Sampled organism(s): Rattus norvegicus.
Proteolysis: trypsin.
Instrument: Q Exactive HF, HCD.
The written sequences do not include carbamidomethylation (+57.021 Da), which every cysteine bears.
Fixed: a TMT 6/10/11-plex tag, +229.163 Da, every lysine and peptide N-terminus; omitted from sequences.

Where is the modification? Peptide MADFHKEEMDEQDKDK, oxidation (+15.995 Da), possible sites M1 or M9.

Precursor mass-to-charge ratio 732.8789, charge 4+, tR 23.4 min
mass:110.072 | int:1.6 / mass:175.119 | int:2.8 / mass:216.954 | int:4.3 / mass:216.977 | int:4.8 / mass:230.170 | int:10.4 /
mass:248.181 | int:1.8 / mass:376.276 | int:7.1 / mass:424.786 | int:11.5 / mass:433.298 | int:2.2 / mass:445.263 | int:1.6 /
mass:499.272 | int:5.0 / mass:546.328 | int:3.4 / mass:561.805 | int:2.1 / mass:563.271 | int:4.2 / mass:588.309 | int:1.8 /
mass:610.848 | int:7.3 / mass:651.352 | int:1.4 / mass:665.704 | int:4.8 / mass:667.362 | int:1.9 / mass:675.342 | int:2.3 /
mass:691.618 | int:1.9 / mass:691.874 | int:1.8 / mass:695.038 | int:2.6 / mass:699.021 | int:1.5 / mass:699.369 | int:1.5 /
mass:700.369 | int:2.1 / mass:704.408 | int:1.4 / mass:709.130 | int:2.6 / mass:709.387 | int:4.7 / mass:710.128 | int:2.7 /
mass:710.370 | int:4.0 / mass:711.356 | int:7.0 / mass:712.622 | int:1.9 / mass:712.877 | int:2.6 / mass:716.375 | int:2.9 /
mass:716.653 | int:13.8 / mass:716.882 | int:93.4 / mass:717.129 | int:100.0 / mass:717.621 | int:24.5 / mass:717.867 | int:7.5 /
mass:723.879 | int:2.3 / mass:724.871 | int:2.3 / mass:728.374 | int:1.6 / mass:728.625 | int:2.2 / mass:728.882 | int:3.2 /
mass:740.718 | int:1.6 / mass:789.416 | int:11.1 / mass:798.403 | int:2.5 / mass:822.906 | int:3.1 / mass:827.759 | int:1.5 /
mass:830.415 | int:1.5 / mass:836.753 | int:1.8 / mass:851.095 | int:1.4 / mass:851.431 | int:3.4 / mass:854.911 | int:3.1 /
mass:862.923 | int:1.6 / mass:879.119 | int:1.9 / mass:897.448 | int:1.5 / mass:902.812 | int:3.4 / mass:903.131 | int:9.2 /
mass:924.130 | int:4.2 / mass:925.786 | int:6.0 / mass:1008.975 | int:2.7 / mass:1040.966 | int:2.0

site: M1 | peptide: M[+15.9949]ADFHKEEMDEQDKDK. There is a fit between b3 at 563.271, y13+++ at 789.416 and y15+++ at 851.431 and M1, and none between b3 at 563.271, y13+++ at 789.416 and y15+++ at 851.431 and M9.

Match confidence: near certain
What each peak is:
immonium H 110.07
cleaved tag 230.17
y1 376.28
y3++ 424.79
b3-CH4SO 499.27
y5++ 546.33
b3 563.27
y6++ 610.85
b7++ 667.36
precursor-CH4SO++++ 716.88
precursor-CH4SO++++ isotope 717.13
y8-H2O++ 724.87
precursor-H2O++++ 728.37
precursor-NH3++++ 728.63
precursor-NH3++++ isotope 728.88
y13+++ 789.42
y9++ 798.40
y14+++ 827.76
y15+++ 851.43
b10++ 854.91
y10++ 862.92
b13++ 1040.97